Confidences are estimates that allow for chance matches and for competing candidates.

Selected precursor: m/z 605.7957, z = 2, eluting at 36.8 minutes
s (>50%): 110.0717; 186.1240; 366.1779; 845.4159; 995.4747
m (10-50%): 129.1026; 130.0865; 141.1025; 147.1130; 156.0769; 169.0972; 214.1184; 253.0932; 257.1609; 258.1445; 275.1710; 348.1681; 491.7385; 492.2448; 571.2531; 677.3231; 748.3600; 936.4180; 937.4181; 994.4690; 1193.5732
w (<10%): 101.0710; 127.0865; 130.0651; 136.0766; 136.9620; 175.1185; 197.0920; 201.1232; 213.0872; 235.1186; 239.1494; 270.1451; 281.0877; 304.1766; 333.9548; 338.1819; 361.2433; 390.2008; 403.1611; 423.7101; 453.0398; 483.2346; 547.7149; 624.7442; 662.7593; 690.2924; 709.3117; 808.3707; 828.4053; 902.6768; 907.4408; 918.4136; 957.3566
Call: IDHPATWDQK
Reliability: near certain, 99%
Mods: none; Mass error: -0.8 ppm; Matched intensity: 59%; Cleavages seen: 7 of 9
Assigned peaks: [(147.1130, "y1"), (275.1710, "y2"), (390.2008, "y3"), (677.3231, "y5"), (748.3600, "y6"), (845.4159, "y7"), (491.7385, "y8++"), (366.1779, "b3"), (936.4180, "b8"), (129.1026, "y1-H2O"), (130.0865, "y1-NH3"), (257.1609, "y2-H2O"), (258.1445, "y2-NH3"), (483.2346, "y8-NH3++"), (348.1681, "b3-H2O"), (918.4136, "b8-H2O"), (201.1232, "a2"), (338.1819, "a3"), (141.1025, "PA-CO internal"), (169.0972, "PA internal"), (235.1186, "HP internal"), (253.0932, "DH internal"), (270.1451, "PAT internal"), (403.1611, "TWD internal"), (571.2531, "PATWD internal"), (101.0710, "imm Q"), (110.0717, "imm H")]

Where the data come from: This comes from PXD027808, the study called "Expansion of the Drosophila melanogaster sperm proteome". The sample analysed here came from Drosophila melanogaster. Experimental condition: strain: w1118; material: sperm from seminal vesicles; time: 7 days old; medium: cornmeal medium. The protease used was trypsin. The spectra were recorded on Q Exactive.